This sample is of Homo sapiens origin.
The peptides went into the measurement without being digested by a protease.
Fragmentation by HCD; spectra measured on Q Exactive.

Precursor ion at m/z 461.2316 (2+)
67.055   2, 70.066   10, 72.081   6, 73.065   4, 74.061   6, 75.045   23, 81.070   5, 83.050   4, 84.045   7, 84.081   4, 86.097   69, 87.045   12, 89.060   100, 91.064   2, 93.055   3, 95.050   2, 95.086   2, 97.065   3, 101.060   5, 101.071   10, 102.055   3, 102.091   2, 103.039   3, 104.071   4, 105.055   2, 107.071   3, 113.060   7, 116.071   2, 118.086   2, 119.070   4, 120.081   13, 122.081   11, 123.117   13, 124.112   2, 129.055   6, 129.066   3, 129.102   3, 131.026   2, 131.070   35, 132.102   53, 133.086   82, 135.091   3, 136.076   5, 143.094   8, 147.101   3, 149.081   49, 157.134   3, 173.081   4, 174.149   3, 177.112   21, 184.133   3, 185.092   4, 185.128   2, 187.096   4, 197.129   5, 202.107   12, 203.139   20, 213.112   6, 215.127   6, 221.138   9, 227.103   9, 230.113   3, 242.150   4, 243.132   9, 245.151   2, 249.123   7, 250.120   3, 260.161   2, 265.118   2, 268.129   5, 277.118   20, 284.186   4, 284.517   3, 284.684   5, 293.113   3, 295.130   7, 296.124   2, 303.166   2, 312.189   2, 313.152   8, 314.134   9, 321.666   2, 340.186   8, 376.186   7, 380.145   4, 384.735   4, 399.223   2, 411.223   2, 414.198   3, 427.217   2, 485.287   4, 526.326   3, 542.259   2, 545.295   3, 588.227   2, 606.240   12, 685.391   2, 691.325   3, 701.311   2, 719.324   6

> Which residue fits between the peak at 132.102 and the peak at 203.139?
The gap comes to 71.037. The residue that fits is alanine (A), residue mass 71.037.

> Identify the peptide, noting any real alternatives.
1) YESPEIAL - 95%

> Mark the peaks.
132.10 -> y1; 203.14 -> y2; 293.11 -> b2; 380.15 -> b3; 606.24 -> b5; 719.32 -> b6; 185.13 -> y2-H2O; 588.23 -> b5-H2O; 701.31 -> b6-H2O; 265.12 -> a2; 691.33 -> a6; 296.12 -> ESP-H2O internal; 314.13 -> ESP internal; 340.19 -> PEI internal; 411.22 -> PEIA internal; 427.22 -> SPEI internal; 70.07 -> imm(P); 84.05 -> imm(E-H2O); 86.10 -> imm(L/I); 102.06 -> imm(E); 136.08 -> imm(Y)

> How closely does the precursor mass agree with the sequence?
Error -0.5 ppm vs. calculated m/z 461.2318.

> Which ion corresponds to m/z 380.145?
The identity of the m/z 380.145 peak is b3: the first 3 residues (YES), charge 1+.

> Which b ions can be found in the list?
b2, b3, b5 and b6.